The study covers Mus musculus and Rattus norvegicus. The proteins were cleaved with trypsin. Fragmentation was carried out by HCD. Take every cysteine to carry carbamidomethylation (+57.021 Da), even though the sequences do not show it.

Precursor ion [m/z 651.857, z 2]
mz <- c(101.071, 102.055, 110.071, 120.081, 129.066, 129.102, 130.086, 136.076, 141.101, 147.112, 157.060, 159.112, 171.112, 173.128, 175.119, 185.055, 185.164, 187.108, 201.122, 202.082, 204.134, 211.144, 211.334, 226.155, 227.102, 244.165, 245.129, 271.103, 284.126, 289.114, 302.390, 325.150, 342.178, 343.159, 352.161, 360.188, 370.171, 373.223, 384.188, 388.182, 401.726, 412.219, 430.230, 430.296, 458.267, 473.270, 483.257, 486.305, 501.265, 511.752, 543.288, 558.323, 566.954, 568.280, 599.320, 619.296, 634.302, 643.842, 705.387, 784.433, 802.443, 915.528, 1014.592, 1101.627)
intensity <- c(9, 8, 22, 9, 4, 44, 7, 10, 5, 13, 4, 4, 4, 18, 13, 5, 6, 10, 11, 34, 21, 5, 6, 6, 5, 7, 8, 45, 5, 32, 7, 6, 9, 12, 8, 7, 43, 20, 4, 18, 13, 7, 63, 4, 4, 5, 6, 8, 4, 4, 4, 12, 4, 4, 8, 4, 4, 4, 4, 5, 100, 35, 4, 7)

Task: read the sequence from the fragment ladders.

Neutral mass 1301.699 Da (precursor m/z 651.857, 2+).

Reading from the C-terminal end, the y series starts at water plus a proton (19.018):
y1 147.112: +128.094 = K
y2 204.134: +57.022 = G
y4 430.230: +226.096 = possibly E + P
y5 558.323: +128.093 = K
y6 705.387: +147.064 = F
y7 802.443: +97.056 = P
y8 915.528: +113.085 = L/I
y9 1014.592: +99.064 = V
y10 1101.627: +87.035 = S
How far from the last y ion to MH+? 201.08 = possibly N + S

Stepping through the b ions from the N-terminus, beginning from a proton (1.007):
b2 202.082: +201.075 = possibly N + S
b3 289.114: +87.032 = S
b4 388.182: +99.068 = V
b5 501.265: +113.083 = L/I

What the steps support is <201.075>SVLPFK<226.096>GK; they leave the rest open. Any L could be I.

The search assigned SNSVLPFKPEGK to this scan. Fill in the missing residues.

Gap 201.075 -> SN (201.075)
Gap 226.096 -> PE (226.095)
The whole peptide comes to 1301.698 Da, against 1301.699 measured.

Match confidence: 99%
Peak annotations: immonium E at 102.055 | immonium F at 120.081 | y1-18 at 129.102 | y1-17 at 130.086 | y1 at 147.112 | b2-17 at 185.055 | y2-17 at 187.108 | b2 at 202.082 | y2 at 204.134 | int(LP) at 211.144 | int(KP) at 226.155 | int(PE) at 227.102 | int(PF) at 245.129 | b3-18 at 271.103 | int(PEG) at 284.126 | b3 at 289.114 | a4 at 360.188 | b4-18 at 370.171 | int(PFK) at 373.223 | b4 at 388.182 | y7^2+ at 401.726 | y4-18 at 412.219 | y4 at 430.230 | y8^2+ at 458.267 | a5 at 473.270 | b5-18 at 483.257 | int(LPFK) at 486.305 | b5 at 501.265 | y5 at 558.323 | int(PFKPE) at 599.320 | y6 at 705.387 | y7-18 at 784.433 | y7 at 802.443 | y8 at 915.528 | y9 at 1014.592 | y10 at 1101.627